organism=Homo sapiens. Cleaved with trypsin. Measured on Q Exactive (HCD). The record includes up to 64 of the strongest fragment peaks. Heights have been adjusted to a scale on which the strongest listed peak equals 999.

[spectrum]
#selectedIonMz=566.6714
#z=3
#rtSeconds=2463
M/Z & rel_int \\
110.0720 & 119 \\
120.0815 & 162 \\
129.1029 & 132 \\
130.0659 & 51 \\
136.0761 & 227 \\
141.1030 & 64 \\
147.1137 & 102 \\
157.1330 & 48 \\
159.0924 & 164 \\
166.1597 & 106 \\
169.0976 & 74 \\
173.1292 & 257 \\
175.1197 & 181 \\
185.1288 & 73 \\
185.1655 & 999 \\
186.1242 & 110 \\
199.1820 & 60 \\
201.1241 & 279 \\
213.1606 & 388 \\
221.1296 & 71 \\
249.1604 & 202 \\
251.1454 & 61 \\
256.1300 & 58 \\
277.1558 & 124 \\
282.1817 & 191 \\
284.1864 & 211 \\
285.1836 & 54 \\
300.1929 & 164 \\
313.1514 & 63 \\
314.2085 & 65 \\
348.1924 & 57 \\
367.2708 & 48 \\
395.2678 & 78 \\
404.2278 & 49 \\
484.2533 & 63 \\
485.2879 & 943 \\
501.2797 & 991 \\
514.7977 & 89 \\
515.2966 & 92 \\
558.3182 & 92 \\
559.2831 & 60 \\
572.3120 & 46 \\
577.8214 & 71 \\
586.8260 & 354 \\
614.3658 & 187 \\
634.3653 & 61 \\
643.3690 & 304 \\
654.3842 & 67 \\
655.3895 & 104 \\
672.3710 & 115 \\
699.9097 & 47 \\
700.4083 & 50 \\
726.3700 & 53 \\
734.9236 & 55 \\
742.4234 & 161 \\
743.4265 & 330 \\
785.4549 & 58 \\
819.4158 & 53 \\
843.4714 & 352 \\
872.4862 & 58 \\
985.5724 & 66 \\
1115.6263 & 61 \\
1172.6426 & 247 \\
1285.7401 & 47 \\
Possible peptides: {"LVSLIGSK[Carbamidomethyl]TQIPTQR": "highly likely"}
Mods: carbamidomethylation on K8; Molecular formula: C74H132N22O23; Monoisotopic mass: 1696.9836 Da; Mass error: +5.2 ppm; Bond coverage: 12 of 14; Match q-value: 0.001; Species: Homo sapiens; Residues whose order the peaks leave open: L1-V2, T13-Q14
Fragment matches:
175.1197 y1
404.2278 y3
501.2797 y4
251.1454 y4^2
614.3658 y5
742.4234 y6
843.4714 y7
514.7977 y8^2
1115.6263 y9
558.3182 y9^2
1172.6426 y10
586.8260 y10^2
643.3690 y11^2
699.9097 y12^2
743.4265 y13^2
213.1606 b2
300.1929 b3
484.2533 y4-NH3
577.8214 y10-H2O^2
634.3653 y11-H2O^2
282.1817 b3-H2O
395.2678 b4-H2O
185.1655 a2
173.1292 int. SL-CO
201.1241 int. SL
314.2085 int. SLI
515.2966 y8^2 isotope
700.4083 y12^2 isotope